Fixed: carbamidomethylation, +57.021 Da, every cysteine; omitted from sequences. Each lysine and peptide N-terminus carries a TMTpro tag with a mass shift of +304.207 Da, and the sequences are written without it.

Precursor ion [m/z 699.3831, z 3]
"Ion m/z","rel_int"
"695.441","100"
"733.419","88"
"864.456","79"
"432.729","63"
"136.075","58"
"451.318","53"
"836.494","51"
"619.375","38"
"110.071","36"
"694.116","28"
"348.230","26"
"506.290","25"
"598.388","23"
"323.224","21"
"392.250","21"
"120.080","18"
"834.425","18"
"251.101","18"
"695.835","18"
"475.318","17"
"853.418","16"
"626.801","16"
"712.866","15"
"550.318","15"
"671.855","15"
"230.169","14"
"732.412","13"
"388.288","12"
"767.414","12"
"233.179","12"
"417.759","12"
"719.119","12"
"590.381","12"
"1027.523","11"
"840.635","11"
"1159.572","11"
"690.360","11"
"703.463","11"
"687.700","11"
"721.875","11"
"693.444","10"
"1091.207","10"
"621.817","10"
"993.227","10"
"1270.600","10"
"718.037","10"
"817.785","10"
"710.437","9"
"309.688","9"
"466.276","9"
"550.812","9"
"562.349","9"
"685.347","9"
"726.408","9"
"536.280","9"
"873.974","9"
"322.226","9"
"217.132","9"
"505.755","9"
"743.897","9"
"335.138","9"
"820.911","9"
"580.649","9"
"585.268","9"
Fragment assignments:
| m/z | ion |
|---|---|
| 451.318 | y(1) +K |
| 598.388 | y(2) +F |
| 695.441 | y(3) +P |
| 348.230 | y(3)^2 |
| 392.250 | b(1) +S |
| 506.290 | b(2) +N |
| 619.375 | b(3) +I |
| 733.419 | b(4) +N |
| 864.456 | b(5) +M |
| 1027.523 | b(6) +Y |
| 1270.600 | b(9)-H2O |
| 251.101 | int YS |
| 120.080 | imm F |
| 136.075 | imm Y |
Plausible peptides:
1. SNINMYSSSLPFK (0.99)
Calculated monoisotopic mass: 2095.1269 Da
Precursor error: +0.3 ppm
Backbone bonds with an ion: 9 of 12
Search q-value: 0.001

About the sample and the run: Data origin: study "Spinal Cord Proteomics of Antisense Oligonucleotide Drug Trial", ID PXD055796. This sample is of Homo sapiens origin. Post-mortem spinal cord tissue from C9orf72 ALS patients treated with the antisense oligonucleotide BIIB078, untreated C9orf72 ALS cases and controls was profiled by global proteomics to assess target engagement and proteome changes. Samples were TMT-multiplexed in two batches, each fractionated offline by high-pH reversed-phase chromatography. Sample details: run type: fraction series; material: spinal cord tissue; extract: high-pH reversed-phase peptide fraction; fraction: 24. The protease here was trypsin. The instrument in this experiment was Orbitrap Astral; ions were fragmented by HCD.